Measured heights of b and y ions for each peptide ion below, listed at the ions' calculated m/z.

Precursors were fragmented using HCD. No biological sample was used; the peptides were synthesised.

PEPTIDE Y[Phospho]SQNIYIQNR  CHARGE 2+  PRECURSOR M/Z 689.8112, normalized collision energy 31
175.119 / 50 (y1)
289.162 / 100 (y2)
331.069 / 90 (b2)
417.220 / 330 (y3)
459.128 / 120 (b3)
530.305 / 340 (y4)
573.170 / 140 (b4)
686.255 / 160 (b5)
693.368 / 1000 (y5)
806.452 / 220 (y6)
849.318 / 20 (b6)
920.495 / 300 (y7)
1048.553 / 40 (y8)

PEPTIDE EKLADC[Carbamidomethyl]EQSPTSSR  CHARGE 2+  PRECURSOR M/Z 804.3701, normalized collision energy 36
175.119 / 157 (y1)
258.145 / 315 (b2)
262.151 / 67 (y2)
349.183 / 45 (y3)
371.229 / 540 (b3)
442.266 / 56 (b4)
547.283 / 596 (y5)
634.315 / 494 (y6)
762.374 / 360 (y7)
891.417 / 382 (y8)
1051.447 / 978 (y9)
1166.474 / 742 (y10)
1237.511 / 1000 (y11)
1350.595 / 483 (y12)

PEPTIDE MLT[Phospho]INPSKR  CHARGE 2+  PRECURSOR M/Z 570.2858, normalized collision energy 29
175.119 / 180 (y1)
245.132 / 260 (b2)
426.146 / 190 (b3)
487.299 / 650 (y4)
504.766 / 90 (y8 2+)
601.342 / 1000 (y5)
714.426 / 320 (y6)
895.440 / 80 (y7)

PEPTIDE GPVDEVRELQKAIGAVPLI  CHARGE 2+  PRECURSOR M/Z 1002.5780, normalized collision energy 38
132.102 / 60 (y1)
155.081 / 880 (b2)
245.186 / 650 (y2)
254.150 / 200 (b3)
342.239 / 1000 (y3)
369.177 / 200 (b4)
441.295 / 170 (y9 2+)
498.219 / 90 (b5)
562.291 / 80 (b10 2+)
597.288 / 40 (b6)
661.857 / 420 (b12 2+)
718.399 / 40 (b13 2+)
746.910 / 30 (b14 2+)
753.389 / 220 (b7)
882.432 / 290 (b8)
995.516 / 400 (b9)
1123.574 / 910 (b10)
1251.669 / 250 (b11)
1322.706 / 150 (b12)
1435.790 / 30 (b13)
1492.812 / 60 (b14)
1563.849 / 150 (b15)
1662.917 / 70 (b16)

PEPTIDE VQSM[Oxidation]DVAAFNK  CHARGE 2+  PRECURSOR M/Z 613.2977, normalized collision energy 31
147.113 / 100 (y1)
228.134 / 520 (b2)
261.156 / 280 (y2)
315.166 / 100 (b3)
408.224 / 340 (y3)
479.261 / 290 (y4)
550.298 / 540 (y5)
577.229 / 40 (b5)
649.367 / 180 (y6)
764.394 / 270 (y7)
911.429 / 70 (y8)
998.461 / 1000 (y9)
1126.520 / 50 (y10)

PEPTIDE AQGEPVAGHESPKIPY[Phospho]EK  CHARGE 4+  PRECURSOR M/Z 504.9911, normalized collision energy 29
147.113 / 20 (y1)
200.103 / 200 (b2)
257.124 / 30 (b3)
308.623 / 110 (y4 2+)
365.165 / 20 (y5 2+)
386.167 / 20 (b4)
455.546 / 20 (y11 3+)
477.738 / 30 (y7 2+)
479.225 / 40 (y12 3+)
483.220 / 60 (b5)
512.248 / 20 (y13 3+)
519.185 / 20 (y3)
521.254 / 30 (y8 2+)
544.599 / 1000 (y14 3+)
582.288 / 40 (b6)
606.620 / 30 (y16 3+)
616.238 / 500 (y4)
654.305 / 60 (y10 2+)
682.816 / 140 (y11 2+)
718.334 / 460 (y12 2+)
729.322 / 60 (y5)
767.869 / 110 (y13 2+)
816.395 / 300 (y14 2+)
954.470 / 30 (y7)
1041.502 / 20 (y8)

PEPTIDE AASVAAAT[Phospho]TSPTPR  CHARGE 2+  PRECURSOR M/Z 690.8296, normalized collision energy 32
143.081 / 340 (b2)
175.119 / 150 (y1)
230.114 / 670 (b3)
272.172 / 340 (y2)
329.182 / 410 (b4)
400.219 / 300 (b5)
470.272 / 730 (y4)
491.224 / 110 (y9 2+)
526.742 / 110 (y10 2+)
557.304 / 940 (y5)
658.352 / 960 (y6)
981.440 / 830 (y9)
1052.477 / 1000 (y10)
1151.546 / 110 (y11)

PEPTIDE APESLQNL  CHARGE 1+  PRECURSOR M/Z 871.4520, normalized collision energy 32
132.102 / 104 (y1)
169.097 / 537 (b2)
246.145 / 269 (y2)
298.140 / 791 (b3)
374.203 / 433 (y3)
385.172 / 911 (b4)
487.287 / 104 (y4)
498.256 / 806 (b5)
626.314 / 1000 (b6)
740.357 / 433 (b7)
800.415 / 418 (y7)

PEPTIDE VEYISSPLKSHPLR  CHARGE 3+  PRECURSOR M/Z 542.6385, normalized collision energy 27
175.119 / 20 (y1)
229.118 / 320 (b2)
385.256 / 50 (y3)
392.182 / 90 (b3)
474.293 / 90 (y8 2+)
517.809 / 90 (y9 2+)
522.315 / 20 (y4)
561.325 / 410 (y10 2+)
609.347 / 40 (y5)
617.867 / 270 (y11 2+)
699.399 / 1000 (y12 2+)
737.442 / 20 (y6)
763.920 / 260 (y13 2+)
947.578 / 40 (y8)
1121.643 / 30 (y10)

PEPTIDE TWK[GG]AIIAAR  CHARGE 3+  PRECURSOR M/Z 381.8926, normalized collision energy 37
175.119 / 760 (y1)
246.156 / 180 (y2)
288.134 / 140 (b2)
317.193 / 1000 (y3)
430.277 / 920 (y4)
543.361 / 210 (y5)
601.309 / 80 (b4)
614.398 / 240 (y6)

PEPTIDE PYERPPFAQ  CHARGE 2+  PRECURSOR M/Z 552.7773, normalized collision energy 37
147.076 / 360 (y1)
218.114 / 120 (y2)
322.164 / 150 (b5 2+)
444.224 / 60 (b7 2+)
546.267 / 230 (b4)
559.287 / 310 (y5)
715.389 / 110 (y6)
844.431 / 550 (y7)
887.441 / 180 (b7)
958.478 / 100 (b8)
1007.495 / 1000 (y8)